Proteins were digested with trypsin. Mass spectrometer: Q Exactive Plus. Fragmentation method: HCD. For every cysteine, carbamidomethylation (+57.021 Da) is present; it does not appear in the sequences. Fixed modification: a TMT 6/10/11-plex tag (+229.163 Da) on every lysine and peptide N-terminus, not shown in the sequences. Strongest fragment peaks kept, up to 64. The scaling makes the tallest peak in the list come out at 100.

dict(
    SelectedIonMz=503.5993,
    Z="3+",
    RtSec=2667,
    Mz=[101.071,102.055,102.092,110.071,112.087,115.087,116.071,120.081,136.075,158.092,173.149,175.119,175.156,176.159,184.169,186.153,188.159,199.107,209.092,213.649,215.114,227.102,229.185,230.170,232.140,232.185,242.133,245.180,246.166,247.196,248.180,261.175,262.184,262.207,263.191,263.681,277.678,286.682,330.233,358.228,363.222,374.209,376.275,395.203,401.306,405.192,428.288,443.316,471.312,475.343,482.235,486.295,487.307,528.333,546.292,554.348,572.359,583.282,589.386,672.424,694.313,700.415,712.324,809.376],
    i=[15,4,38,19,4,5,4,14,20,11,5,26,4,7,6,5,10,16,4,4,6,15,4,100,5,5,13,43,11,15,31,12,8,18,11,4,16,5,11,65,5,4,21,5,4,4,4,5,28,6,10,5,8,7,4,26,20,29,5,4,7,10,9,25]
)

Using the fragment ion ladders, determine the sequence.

The precursor at m/z 503.5993, charge 3+, has a neutral mass of 1507.776 Da.

The y ions, taken from the C-terminus, build up from water plus a proton (19.018):
y1 175.119: +156.101 = R
y2 232.140: +57.021 = G
y3 395.203: +163.063 = Y
y4 482.235: +87.032 = S
y5 583.282: +101.047 = T
y6 712.324: +129.042 = E
y7 809.376: +97.052 = P
Last y ion to MH+: 699.41 = an unread stretch

b series, read from the N-terminus, starting from a proton (1.007):
b1 358.228: +357.221 = Q with the terminal +229.16
b2 471.312: +113.084 = L/I
b3 572.359: +101.047 = T
b4 700.415: +128.056 = Q

The matched sequence, QLTQPETSYGR, has a theoretical mass of 1507.783 Da. The mass differences alone cannot distinguish L from I.

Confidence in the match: near certain
Peak annotations:
101.07,imm. Q
102.06,imm. E
112.09,imm. R-NH3
136.08,imm. Y
158.09,y1-NH3
175.12,y1
215.11,y2-NH3
230.17,tag ion
232.14,y2
330.23,a1
358.23,b1
395.20,y3
405.19,y7²⁺
443.32,a2
471.31,b2
482.24,y4
554.35,b3-H2O
572.36,b3
583.28,y5
672.42,a4
694.31,y6-H2O
700.42,b4
712.32,y6
809.38,y7